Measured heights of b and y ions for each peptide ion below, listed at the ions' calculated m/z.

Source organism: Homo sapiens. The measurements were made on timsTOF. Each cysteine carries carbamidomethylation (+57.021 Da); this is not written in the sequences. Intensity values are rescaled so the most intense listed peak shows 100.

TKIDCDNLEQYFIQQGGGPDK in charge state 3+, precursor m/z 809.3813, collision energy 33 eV
1) 262.140 38% = y2
2) 359.193 25% = y3
3) 393.691 58% = y8 2+
4) 416.214 34% = y4
5) 458.261 12% = b4
6) 473.235 33% = y5
7) 480.726 61% = b8 2+
8) 523.767 60% = y10 2+
9) 530.257 47% = y6
10) 545.248 71% = b9 2+
11) 605.299 42% = y11 2+
12) 609.277 28% = b10 2+
13) 618.292 24% = b5
14) 658.315 32% = y7
15) 669.328 37% = y12 2+
16) 690.809 54% = b11 2+
17) 764.343 36% = b12 2+
18) 786.374 100% = y8
19) 847.361 30% = b7
20) 884.914 52% = b14 2+
21) 899.458 45% = y9
22) 948.943 35% = b15 2+
23) 960.445 12% = b8
24) 1046.526 46% = y10
25) 1089.488 24% = b9
26) 1209.590 15% = y11
27) 1217.547 14% = b10
28) 1337.648 11% = y12
29) 1380.610 32% = b11
30) 1527.678 20% = b12

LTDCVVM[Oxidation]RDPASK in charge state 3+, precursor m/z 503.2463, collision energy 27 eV
1) 402.235 100% = y4
2) 517.262 50% = y5
3) 589.265 6% = b5
4) 589.786 85% = y10 2+
5) 647.300 66% = y11 2+
6) 697.824 94% = y12 2+
7) 919.467 26% = y8
8) 1018.535 30% = y9

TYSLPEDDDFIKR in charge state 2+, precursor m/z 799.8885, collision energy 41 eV
1) 265.118 78% = b2
2) 563.366 29% = y4
3) 678.393 89% = y5
4) 793.420 62% = y6
5) 908.447 61% = y7
6) 1134.543 100% = y9

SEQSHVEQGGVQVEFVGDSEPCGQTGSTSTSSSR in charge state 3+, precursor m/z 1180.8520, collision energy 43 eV
1) 436.215 46% = y4
2) 537.263 54% = y5
3) 624.295 100% = y6
4) 706.807 88% = y14 2+
5) 725.342 46% = y7
6) 797.342 40% = b7
7) 812.374 42% = y8
8) 821.379 85% = b15 2+
9) 869.396 39% = y9
10) 870.913 68% = b16 2+
11) 900.869 99% = y18 2+
12) 925.401 54% = b8
13) 950.403 66% = y19 2+
14) 970.444 32% = y10
15) 1000.453 41% = b19 2+
16) 1039.444 41% = b10
17) 1088.458 56% = y21 2+
18) 1137.993 10% = y22 2+
19) 1138.512 78% = b11
20) 1202.022 16% = y23 2+
21) 1286.056 37% = b24 2+
22) 1412.607 18% = y14

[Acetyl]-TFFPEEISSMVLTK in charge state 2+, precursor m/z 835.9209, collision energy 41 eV
1) 248.160 72% = y2
2) 361.245 93% = y3
3) 460.313 95% = y4
4) 591.353 83% = y5
5) 678.385 97% = y6
6) 765.417 44% = y7
7) 878.502 47% = y8
8) 1007.544 73% = y9
9) 1136.587 57% = y10
10) 1233.640 100% = y11

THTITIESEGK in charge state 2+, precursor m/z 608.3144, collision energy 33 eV
1) 239.114 55% = b2
2) 333.177 100% = y3
3) 340.162 25% = b3
4) 549.251 43% = y5
5) 662.336 49% = y6
6) 763.383 66% = y7
7) 876.467 34% = y8
8) 883.452 61% = b8
9) 977.515 85% = y9
10) 1012.495 38% = b9

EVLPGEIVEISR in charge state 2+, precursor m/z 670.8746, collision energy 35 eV
1) 229.118 15% = b2
2) 262.151 20% = y2
3) 342.202 32% = b3
4) 375.235 38% = y3
5) 496.277 18% = b5
6) 504.278 38% = y4
7) 603.346 39% = y5
8) 625.319 24% = b6
9) 716.430 100% = y6
10) 738.403 3% = b7
11) 845.473 51% = y7
12) 902.494 55% = y8
13) 999.547 95% = y9
14) 1112.631 45% = y10

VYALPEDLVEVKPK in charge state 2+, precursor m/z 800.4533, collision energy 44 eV
1) 244.166 23% = y2
2) 263.139 54% = b2
3) 334.176 100% = b3
4) 372.261 23% = y3
5) 447.260 17% = b4
6) 471.329 8% = y4
7) 544.313 11% = b5
8) 600.372 23% = y5
9) 673.356 3% = b6
10) 699.440 12% = y6
11) 788.383 6% = b7
12) 812.524 23% = y7
13) 901.467 1% = b8
14) 927.551 9% = y8
15) 1000.535 5% = b9
16) 1056.594 12% = y9
17) 1129.578 5% = b10
18) 1153.646 49% = y10
19) 1266.730 5% = y11
20) 1337.767 13% = y12

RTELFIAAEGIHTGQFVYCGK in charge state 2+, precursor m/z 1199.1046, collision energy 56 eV
1) 364.165 83% = y3
2) 527.228 100% = y4
3) 760.435 100% = b6
4) 773.365 87% = y6
5) 902.509 61% = b8
6) 958.445 68% = y8
7) 1031.552 32% = b9
8) 1496.786 79% = b14

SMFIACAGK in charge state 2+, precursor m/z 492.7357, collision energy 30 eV
1) 275.171 59% = y3
2) 366.148 42% = b3
3) 435.202 63% = y4
4) 479.232 19% = b4
5) 506.239 97% = y5
6) 619.323 100% = y6
7) 766.392 80% = y7
8) 838.359 22% = b8